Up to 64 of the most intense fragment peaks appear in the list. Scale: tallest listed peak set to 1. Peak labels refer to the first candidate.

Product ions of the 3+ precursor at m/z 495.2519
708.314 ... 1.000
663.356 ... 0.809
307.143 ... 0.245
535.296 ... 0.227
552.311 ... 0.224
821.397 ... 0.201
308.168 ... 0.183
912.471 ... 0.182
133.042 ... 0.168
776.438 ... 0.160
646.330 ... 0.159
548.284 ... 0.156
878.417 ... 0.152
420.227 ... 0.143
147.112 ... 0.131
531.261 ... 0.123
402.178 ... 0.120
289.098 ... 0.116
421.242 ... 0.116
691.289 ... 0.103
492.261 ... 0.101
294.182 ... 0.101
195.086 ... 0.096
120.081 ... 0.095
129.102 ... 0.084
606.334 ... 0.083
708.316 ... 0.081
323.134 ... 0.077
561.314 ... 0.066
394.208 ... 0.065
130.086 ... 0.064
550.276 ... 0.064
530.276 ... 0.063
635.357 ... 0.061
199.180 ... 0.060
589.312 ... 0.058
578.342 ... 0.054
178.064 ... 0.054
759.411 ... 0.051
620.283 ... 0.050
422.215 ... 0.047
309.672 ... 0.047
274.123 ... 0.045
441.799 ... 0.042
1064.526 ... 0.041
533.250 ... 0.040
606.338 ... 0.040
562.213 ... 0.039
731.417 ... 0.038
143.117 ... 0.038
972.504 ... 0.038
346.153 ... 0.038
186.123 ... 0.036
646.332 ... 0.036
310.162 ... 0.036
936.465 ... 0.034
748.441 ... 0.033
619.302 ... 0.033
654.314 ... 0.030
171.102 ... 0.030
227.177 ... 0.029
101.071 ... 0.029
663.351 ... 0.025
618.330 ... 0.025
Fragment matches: 147.112: y1 +K; 307.143: y2 +C(cam); 420.227: y3 +L; 548.284: y4 +Q; 708.316: y5 +C(cam); 821.397: y6 +L; 878.417: y7 +G; 195.086: b2 +GH; 308.168: b3 +L; 535.296: b5 +LN; 606.334: b6 +A; 663.356: b7 +G; 776.438: b8 +L; 936.465: b9 +C(cam); 1064.526: b10 +Q; 589.312: b11^2 +L; 129.102: y1-H2O; 130.086: y1-NH3; 530.276: y4-H2O; 531.261: y4-NH3; 691.289: y5-NH3; 346.153: y5-NH3^2; 646.330: b7-NH3; 759.411: b8-NH3; 578.342: a6; 635.357: a7; 748.441: a8; 274.123: int LC(cam); 402.178: int LC(cam)Q; 562.213: int C(cam)QLC(cam); 101.071: Q immonium; 133.042: C(cam) immonium
Assignment: GHLLNAGLC(cam)QLC(cam)K
Estimated confidence: near certain, 99%
Modified residues: carbamidomethylation on C9 and carbamidomethylation on C12
Theoretical neutral mass: 1482.7435 Da
Precursor mass error: -6.5 ppm
Taxon: Cucumis melo
Measured neutral mass: 1482.734 Da

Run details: The origin of the sample is Cucumis melo var. momordica. Conditions of this sample: material: phloem sap extracellular vesicles. Protein cleavage by trypsin. The mass spectrometer used for acquisition was TripleTOF 5600.